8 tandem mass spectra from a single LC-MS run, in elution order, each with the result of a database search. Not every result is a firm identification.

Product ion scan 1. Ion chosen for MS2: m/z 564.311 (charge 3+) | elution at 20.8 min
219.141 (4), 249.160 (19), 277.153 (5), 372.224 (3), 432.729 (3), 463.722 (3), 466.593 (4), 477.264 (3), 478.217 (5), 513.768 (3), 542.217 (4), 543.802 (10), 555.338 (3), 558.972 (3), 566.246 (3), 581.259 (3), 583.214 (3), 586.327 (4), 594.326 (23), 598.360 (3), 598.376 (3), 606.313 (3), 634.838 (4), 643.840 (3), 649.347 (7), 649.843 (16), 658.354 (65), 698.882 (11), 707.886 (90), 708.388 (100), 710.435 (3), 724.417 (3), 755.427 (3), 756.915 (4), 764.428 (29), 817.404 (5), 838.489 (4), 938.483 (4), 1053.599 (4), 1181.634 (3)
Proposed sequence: YLVQTLRPNKN[Deamidated]ESK (90%)
Measured neutral mass: 1689.911 Da
Order not shown by the fragments: L6-R7, P8-N9, N11-K14
Labelled peaks: y12²⁺ 13C at 708.388, y12²⁺ at 707.886, y11²⁺ at 658.354, y13²⁺ at 764.428, y10²⁺ at 594.326, a2 at 249.160, y11-NH3²⁺ at 649.843, y12-H2O²⁺ at 698.882, y9²⁺ at 543.802, y11-H2O²⁺ at 649.347, b2 at 277.153, y4 at 478.217, y7 at 817.404, b10-H2O²⁺ at 598.360, y5 at 606.313, y13-H2O²⁺ at 755.427

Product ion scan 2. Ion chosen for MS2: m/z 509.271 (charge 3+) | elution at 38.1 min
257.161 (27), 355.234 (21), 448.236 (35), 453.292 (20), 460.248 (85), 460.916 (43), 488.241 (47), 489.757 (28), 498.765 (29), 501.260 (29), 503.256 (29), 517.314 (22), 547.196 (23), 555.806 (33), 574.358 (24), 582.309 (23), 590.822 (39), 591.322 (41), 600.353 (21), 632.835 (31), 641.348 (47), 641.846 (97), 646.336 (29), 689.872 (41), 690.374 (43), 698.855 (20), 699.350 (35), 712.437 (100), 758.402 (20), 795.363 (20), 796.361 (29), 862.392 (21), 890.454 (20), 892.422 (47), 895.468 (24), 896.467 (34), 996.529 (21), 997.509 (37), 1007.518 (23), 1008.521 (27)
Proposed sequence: FPTAITHS[Dehydrated]DSLVQK (50%); FPTAITHSD[Dehydrated]SLVQK (35%)
Measured neutral mass: 1524.791 Da
Labelled peaks (top candidate): y13³⁺ at 460.248, y12²⁺ at 641.348, y13²⁺ 13C at 690.374, y11²⁺ 13C at 591.322, y13²⁺ at 689.872, y11²⁺ at 590.822, y8²⁺ at 448.236, y12-NH3²⁺ at 632.835, y9²⁺ at 498.765, y9-H2O²⁺ at 489.757, y2-H2O at 257.161, y8 at 895.468, y5 at 574.358, y11-NH3²⁺ at 582.309, y7 at 758.402

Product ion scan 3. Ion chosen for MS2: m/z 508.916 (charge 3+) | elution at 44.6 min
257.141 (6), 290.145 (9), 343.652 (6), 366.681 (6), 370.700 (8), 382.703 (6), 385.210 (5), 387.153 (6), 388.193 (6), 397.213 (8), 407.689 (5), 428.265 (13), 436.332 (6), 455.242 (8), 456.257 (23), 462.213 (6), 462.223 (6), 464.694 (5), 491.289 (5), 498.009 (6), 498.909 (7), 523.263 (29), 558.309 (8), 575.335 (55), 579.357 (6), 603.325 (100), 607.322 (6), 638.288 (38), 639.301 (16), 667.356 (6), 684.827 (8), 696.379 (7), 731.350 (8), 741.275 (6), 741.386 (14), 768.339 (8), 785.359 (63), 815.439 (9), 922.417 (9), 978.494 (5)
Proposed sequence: REGLFHFDNSFR (99%)
Measured neutral mass: 1523.726 Da
Order not shown by the fragments: E2-L4, N9-R12
Labelled peaks: b5 at 603.325, y6 at 785.359, a5 at 575.335, y5 at 638.288, y4 at 523.263, b4 at 456.257, a4 at 428.265, y7 at 922.417, internal GLFH at 455.242, b6²⁺ at 370.700, y6-NH3 at 768.339, y11²⁺ at 684.827

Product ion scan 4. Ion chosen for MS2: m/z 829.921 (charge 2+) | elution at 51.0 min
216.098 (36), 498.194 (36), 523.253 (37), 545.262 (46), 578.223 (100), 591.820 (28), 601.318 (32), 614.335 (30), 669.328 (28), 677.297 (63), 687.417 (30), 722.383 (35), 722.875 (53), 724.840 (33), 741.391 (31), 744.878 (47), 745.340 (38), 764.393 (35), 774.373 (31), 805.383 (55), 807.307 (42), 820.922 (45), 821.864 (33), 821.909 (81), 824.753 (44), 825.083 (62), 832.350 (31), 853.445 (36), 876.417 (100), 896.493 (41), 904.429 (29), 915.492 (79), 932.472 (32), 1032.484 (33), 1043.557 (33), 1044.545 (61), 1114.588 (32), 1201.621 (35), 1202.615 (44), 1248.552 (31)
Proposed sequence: SQIESAESS[Dehydrated]AAQVLTR (15%); SQIESAES[Dehydrated]SAAQVLTR (15%); SQIESAE[Dehydrated]SSAAQVLTR (5%)
Measured neutral mass: 1657.827 Da
Labelled peaks (top candidate): b5 at 545.262, prec-H2O²⁺ at 820.922, y12 13C at 1202.615, y9-H2O at 896.493, b7 at 745.340, b2 at 216.098, y14²⁺ at 722.383, y12 at 1201.621, y10 at 1043.557, y11 at 1114.588, y12²⁺ at 601.318, y6 at 687.417

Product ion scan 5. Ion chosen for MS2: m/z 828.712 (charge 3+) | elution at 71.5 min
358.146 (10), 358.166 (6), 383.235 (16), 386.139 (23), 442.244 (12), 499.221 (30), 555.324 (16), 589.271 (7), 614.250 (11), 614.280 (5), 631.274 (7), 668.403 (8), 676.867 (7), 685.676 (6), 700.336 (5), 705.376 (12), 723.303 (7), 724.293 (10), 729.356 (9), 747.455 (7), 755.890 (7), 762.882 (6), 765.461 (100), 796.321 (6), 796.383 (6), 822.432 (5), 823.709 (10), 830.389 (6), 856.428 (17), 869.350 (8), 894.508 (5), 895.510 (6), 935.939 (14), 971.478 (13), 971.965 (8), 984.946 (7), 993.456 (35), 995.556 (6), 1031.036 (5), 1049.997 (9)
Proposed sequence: C[Pyro-carbamidomethyl]IELDC[Carbamidomethyl]WDGKNDTEPIITHGK (70%)
Measured neutral mass: 2483.114 Da
Labelled peaks: y7 at 765.461, y17²⁺ at 993.456, b4 at 499.221, b3 at 386.139, y5 at 555.324, y7²⁺ at 383.235, y16²⁺ at 935.939, y13²⁺ at 705.376, y4 at 442.244, b5 at 614.250, a3 at 358.146, y18²⁺ at 1049.997, y6 at 668.403, y7-H2O at 747.455, y17-NH3²⁺ at 984.946, y12²⁺ at 676.867, y14²⁺ at 762.882, y9 at 995.556, y8 at 894.508, y18³⁺ at 700.336

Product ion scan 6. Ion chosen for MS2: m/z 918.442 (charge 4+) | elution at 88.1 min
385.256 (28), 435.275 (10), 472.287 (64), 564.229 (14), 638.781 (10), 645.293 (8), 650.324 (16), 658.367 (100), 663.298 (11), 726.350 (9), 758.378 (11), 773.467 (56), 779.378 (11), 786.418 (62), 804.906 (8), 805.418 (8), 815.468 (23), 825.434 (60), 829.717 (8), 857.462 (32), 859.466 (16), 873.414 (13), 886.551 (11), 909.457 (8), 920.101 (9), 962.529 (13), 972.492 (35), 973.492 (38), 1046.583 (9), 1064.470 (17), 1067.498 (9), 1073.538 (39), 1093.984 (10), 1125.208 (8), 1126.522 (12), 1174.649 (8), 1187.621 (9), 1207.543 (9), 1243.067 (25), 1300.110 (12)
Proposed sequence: unassigned
Measured neutral mass: 3669.739 Da

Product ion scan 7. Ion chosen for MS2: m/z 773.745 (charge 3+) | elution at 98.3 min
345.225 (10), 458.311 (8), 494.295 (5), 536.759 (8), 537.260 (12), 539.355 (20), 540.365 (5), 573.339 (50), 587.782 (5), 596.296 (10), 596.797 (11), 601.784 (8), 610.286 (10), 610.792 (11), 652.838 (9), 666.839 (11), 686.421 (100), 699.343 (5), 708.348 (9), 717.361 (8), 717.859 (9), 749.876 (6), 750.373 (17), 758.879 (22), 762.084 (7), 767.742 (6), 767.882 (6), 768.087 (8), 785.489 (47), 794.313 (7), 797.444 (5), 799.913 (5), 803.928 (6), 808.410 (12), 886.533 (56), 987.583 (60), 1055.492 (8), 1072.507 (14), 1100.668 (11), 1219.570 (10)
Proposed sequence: K[Methyl]PSLVSNGC[Carbamidomethyl]DFLTTVLDLLGR (80%)
Measured neutral mass: 2318.213 Da
Labelled peaks: y6 at 686.421, y9 at 987.583, y8 at 886.533, y5 at 573.339, y7 at 785.489, b14-H2O²⁺ at 758.879, b5 at 539.355, b10 at 1072.507, b15-H2O²⁺ at 808.410, y10 at 1100.668, b12²⁺ at 666.839, b11²⁺ 13C at 610.792, b11²⁺ at 610.286, y3 at 345.225, b11 at 1219.570, b13-H2O²⁺ at 708.348, b13²⁺ 13C at 717.859, prec-NH3³⁺ at 768.087, b10-NH3 at 1055.492, b10²⁺ at 536.759, b11-NH3²⁺ at 601.784, b13²⁺ at 717.361, y4 at 458.311, b14²⁺ at 767.882, prec-H2O³⁺ at 767.742, y9²⁺ at 494.295, b8 at 797.444

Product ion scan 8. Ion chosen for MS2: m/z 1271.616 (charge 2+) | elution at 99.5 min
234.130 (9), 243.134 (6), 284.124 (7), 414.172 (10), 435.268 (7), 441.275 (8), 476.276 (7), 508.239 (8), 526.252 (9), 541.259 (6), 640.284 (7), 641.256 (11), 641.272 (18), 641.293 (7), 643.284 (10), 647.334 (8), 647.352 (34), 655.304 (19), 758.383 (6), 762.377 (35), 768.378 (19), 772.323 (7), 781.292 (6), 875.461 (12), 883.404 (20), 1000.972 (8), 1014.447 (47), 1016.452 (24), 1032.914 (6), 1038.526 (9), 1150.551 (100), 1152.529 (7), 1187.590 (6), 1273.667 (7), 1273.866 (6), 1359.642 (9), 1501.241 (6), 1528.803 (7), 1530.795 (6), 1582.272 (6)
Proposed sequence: LEPGEEIDMPVFFYIDPD[Methyl]FVR (45%); LEPGEEIDMPVFFYIDPDFVR[Methyl] (40%)
Measured neutral mass: 2541.217 Da
Labelled peaks (top candidate): y19²⁺ at 1150.551, b9 at 1014.447, y6 at 762.377, y5 at 647.352, b8 at 883.404, b7 at 768.378, y7 at 875.461, y8 at 1038.526, b5 at 526.252, b5-H2O at 508.239, internal EPG at 284.124, b2 at 243.134

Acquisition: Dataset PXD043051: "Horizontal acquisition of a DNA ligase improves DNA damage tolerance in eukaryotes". The sample was taken from Adineta vaga. Sample details: material: whole animal soluble protein extract. Digestion: trypsin. Instrument for these spectra: timsTOF Pro.